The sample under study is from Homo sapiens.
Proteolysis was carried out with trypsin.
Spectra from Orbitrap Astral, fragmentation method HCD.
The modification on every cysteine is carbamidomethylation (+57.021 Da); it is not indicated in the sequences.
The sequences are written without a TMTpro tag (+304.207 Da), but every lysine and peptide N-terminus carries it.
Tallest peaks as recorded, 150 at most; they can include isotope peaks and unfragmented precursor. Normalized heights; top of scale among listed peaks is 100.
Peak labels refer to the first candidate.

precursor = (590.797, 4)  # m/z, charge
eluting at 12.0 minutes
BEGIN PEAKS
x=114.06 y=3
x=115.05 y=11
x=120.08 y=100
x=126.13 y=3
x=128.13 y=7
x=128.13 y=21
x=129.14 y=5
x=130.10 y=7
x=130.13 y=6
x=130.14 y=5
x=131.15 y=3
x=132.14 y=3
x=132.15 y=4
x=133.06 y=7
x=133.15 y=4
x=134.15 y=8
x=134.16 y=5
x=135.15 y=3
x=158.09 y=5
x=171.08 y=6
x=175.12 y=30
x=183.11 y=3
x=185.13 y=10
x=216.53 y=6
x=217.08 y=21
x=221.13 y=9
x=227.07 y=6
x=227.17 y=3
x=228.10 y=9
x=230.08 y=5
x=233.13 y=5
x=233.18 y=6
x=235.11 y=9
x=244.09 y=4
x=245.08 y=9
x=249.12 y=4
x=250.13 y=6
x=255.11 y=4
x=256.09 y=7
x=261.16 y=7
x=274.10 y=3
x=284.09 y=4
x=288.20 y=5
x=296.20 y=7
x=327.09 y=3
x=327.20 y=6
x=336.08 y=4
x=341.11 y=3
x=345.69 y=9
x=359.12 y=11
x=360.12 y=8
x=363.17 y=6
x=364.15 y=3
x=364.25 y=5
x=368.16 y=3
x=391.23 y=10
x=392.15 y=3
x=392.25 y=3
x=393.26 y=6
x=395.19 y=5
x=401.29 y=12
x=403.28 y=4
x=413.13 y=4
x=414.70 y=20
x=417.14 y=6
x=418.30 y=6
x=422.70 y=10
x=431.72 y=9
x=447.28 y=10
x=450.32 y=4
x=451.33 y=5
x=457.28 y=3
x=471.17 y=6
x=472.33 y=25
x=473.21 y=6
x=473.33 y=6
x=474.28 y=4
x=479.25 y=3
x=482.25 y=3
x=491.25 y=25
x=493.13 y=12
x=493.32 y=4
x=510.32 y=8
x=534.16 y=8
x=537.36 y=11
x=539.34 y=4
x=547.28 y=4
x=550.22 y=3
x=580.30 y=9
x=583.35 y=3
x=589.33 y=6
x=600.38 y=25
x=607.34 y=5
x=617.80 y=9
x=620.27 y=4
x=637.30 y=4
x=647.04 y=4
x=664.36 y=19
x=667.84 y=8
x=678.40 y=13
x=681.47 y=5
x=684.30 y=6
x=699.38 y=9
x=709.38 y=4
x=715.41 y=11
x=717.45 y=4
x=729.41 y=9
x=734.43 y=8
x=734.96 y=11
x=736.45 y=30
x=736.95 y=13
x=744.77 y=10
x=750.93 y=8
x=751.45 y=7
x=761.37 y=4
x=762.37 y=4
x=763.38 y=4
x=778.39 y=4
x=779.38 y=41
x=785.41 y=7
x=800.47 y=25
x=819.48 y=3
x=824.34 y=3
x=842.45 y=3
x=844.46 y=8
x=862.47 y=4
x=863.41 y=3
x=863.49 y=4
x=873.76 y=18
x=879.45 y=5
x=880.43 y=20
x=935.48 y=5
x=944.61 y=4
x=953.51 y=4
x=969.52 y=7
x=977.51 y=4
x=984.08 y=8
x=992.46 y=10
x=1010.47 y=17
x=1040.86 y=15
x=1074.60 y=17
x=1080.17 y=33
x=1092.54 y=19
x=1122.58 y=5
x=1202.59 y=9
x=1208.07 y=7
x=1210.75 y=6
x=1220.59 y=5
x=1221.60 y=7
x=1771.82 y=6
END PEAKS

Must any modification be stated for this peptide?
Nope.

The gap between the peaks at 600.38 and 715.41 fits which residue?
The gap amounts to 115.03; the matching residue is aspartate (D) at residue mass 115.03.

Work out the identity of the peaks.
y1+ +R (175.12); y2+ +L (288.20); y3+ +L (401.29); y4+ +A (472.33); y5+ +Q (600.38); y6+ +D (715.41); y7+ +F (862.47); y8+ +D (977.51); y11+ +GGE (1220.59); b1+ +S (392.25); b3+ +TN (607.34); b4+ +G (664.36); b5+ +D (779.38); b6+ +T (880.43); y1-NH3+ (158.09); y5-NH3+ (583.35); y7-H2O+ (844.46); y11-H2O+ (1202.59); b5-H2O+ (761.37); b5-NH3+ (762.37); b6-NH3+ (863.41); b7-NH3+ (1010.47); b8-H2O+ (1122.58); a1+ (364.25); internal GGE (244.09); internal GDT-H2O (256.09); internal GDT (274.10); internal GGED (359.12); internal DTF (364.15); Imm-F (120.08); tag reporter (126.13); tag reporter (128.13); tag reporter (128.13); tag reporter (129.14); tag reporter (130.13); tag reporter (130.14); tag reporter (131.15); tag reporter (132.14); tag reporter (132.15); tag reporter (133.15); tag reporter (134.15); tag reporter (134.16); tag reporter (135.15); y4+ isotope (473.33); y11+ isotope (1221.60)

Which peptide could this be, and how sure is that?
  STNGDTFLGGEDFDQALLR | very high

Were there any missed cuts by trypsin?
Missed sites: 0.

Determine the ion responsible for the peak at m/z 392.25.
The ion b1+ accounts for m/z 392.25: the first residue (S), charge 1+.

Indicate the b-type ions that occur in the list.
b1, b3, b4, b5 and b6.